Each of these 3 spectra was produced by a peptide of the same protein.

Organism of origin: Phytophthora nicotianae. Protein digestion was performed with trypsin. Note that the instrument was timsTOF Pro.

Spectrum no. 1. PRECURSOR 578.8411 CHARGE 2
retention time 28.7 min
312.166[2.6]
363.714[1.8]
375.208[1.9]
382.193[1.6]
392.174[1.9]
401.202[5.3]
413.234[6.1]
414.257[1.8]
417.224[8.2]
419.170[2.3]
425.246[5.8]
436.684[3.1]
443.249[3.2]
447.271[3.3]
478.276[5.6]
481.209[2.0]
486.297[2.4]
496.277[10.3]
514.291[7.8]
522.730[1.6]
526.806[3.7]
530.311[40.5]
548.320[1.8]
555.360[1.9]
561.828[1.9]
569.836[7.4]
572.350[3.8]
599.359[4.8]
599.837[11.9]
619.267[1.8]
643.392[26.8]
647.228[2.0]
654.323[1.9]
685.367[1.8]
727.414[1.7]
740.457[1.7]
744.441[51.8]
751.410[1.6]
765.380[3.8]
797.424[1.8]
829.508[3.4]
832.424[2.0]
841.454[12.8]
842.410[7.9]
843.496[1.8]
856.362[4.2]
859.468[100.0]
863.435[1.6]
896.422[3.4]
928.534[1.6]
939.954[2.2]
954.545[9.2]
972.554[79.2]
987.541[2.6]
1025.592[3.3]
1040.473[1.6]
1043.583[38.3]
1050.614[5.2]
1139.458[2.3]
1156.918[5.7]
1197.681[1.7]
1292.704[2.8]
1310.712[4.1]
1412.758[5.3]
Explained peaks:
y6-H2O++ 363.714
y3 417.224
a5 486.297
b5-H2O 496.277
b5 514.291
y4 530.311
precursor-H2O++ 569.836
y5 643.392
y6-NH3 727.414
b7 740.457
y6 744.441
y7-H2O 841.454
y7 859.468
y8-H2O 954.545
y8 972.554
y9-H2O 1025.592
y9 1043.583
Likeliest peptide: IAIDTIINQR
Confidence: 0.99

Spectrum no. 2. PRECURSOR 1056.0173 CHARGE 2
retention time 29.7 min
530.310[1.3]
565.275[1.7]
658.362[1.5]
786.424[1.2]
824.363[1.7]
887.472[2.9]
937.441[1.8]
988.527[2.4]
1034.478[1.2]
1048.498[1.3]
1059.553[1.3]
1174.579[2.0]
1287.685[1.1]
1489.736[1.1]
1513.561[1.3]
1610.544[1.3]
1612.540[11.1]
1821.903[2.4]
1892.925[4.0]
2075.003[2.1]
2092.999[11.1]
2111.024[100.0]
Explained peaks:
y4 530.310
b5 565.275
y5 658.362
y6 786.424
b8 824.363
y7 887.472
b9 937.441
y8 988.527
b10-H2O 1034.478
y9 1059.553
y10 1174.579
y11 1287.685
y13 1489.736
y16 1821.903
y17 1892.925
precursor 2111.024
Likeliest peptide: AFAQFGSDLDATTQQQLNR
Confidence: 0.99

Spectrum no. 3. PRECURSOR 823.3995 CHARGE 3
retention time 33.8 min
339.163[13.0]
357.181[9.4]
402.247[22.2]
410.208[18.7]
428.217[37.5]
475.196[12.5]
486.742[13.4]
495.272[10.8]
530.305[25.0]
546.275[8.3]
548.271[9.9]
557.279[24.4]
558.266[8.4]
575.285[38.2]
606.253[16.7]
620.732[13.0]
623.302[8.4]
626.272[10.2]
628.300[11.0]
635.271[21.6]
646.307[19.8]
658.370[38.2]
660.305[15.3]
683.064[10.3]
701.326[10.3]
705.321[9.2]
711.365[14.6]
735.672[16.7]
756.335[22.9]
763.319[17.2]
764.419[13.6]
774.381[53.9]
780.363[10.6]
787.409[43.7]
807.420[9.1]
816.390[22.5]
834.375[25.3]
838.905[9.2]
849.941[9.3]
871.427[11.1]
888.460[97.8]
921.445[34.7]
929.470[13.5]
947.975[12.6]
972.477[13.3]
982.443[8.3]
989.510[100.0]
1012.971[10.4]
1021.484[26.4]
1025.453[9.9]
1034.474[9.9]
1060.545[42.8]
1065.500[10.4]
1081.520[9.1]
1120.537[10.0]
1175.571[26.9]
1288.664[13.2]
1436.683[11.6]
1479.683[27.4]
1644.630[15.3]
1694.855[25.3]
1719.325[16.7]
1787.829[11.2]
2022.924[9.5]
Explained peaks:
b3-H2O 339.163
b3 357.181
y3 402.247
b4-H2O 410.208
b4 428.217
y8-NH3++ 486.742
y4 530.305
b5-H2O 557.279
b5-NH3 558.266
b5 575.285
y5 658.370
b7 774.381
y6 787.409
y15-H2O++ 838.905
y7-NH3 871.427
y7 888.460
b8 921.445
y8-NH3 972.477
y8 989.510
y9 1060.545
b10 1065.500
y20++ 1120.537
y10 1175.571
y11 1288.664
b14 1479.683
Likeliest peptide: EVQAFAQFGSDLDATTQ[Deamidated]QQLNR
Confidence: 0.98

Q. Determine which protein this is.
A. ATP synthase subunit alpha (atp1, A0A222AK68).

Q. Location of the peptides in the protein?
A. IAIDTIINQR (176-185), EVQAFAQFGSDLDATTQQQLNR (397-418), AFAQFGSDLDATTQQQLNR (400-418).

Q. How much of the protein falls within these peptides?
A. Of 509 residues, they cover 32 (6%).